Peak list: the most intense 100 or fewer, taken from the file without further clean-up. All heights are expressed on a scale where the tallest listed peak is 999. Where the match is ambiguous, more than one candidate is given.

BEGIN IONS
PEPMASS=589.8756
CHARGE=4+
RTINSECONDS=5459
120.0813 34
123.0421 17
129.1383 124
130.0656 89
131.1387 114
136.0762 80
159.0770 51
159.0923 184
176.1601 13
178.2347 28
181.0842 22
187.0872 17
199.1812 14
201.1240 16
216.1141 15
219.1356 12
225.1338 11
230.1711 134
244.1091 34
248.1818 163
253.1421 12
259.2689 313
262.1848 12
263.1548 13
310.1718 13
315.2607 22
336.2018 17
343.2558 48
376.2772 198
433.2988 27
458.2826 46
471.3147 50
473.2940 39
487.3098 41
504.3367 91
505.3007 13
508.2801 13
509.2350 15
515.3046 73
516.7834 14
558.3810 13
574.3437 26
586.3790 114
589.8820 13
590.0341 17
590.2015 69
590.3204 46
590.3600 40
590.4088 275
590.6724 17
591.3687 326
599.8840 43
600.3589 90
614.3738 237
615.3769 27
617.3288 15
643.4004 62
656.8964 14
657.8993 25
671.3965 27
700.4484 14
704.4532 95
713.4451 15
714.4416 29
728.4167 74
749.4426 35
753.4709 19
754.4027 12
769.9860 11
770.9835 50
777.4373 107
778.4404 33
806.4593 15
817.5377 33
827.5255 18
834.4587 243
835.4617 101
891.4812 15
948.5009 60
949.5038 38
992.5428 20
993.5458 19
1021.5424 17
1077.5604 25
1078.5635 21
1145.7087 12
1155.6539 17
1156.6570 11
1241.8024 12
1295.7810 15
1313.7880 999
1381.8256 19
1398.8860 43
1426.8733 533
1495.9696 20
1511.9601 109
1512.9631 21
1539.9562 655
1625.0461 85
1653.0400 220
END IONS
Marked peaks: y1 +K[TMT6plex] at 376.2772; y2 +Q at 504.3367; y4 +IS at 704.4532; y5 +L at 817.5377; y12^3 at 586.3790; b1 +[TMT6plex]-L at 343.2558; b2 +Q at 471.3147; b3 +E at 600.3589; b4 +A at 671.3965; b5 +G at 728.4167; b7^2 +IK[TMT6plex] at 599.8840; b8 +D at 1313.7880; b9 +I at 1426.8733; b10 +L at 1539.9562; b11 +L at 1653.0400; y2-17 at 487.3098; y3-17 at 574.3437; b8-18 at 1295.7810; a1 at 315.2607; a4 at 643.4004; a9 at 1398.8860; a10 at 1511.9601; a11 at 1625.0461; internal-IS at 201.1240; internal-K[TMT6plex]D at 473.2940; intact tag at 230.1711; reporter at 129.1383; reporter at 131.1387; a10 13C at 1512.9631
Leading candidate: [TMT6plex]-LQEAGIK[TMT6plex]DILLISQK[TMT6plex], probability 0.99
Modified residues: a TMT 6/10/11-plex tag on the N-terminus, a TMT 6/10/11-plex tag on K7 and a TMT 6/10/11-plex tag on K15 | Molecular formula: C99[13C]12H193N22[15N]3O29 | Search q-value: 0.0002 | Protein match: Glucose-1-phosphate thymidylyltransferase (rmlA, P39629) | Species: Bacillus subtilis | Measured neutral mass: 2355.473 Da

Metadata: The sample comes from Bacillus subtilis PY79. Spores lysed in 8 M urea, reduced with TCEP, alkylated with chloroacetamide, digested with LysC and trypsin, C18 desalted, TMT10plex labelled, high-pH reversed-phase fractionated into 8 fractions; nano-UPLC C18 with Orbitrap Fusion Lumos HCD data-dependent acquisition. Conditions of this sample: strain: PY79; material: mature spores; extract: high pH reversed-phase peptide fraction; fraction: 7. Digest: trypsin.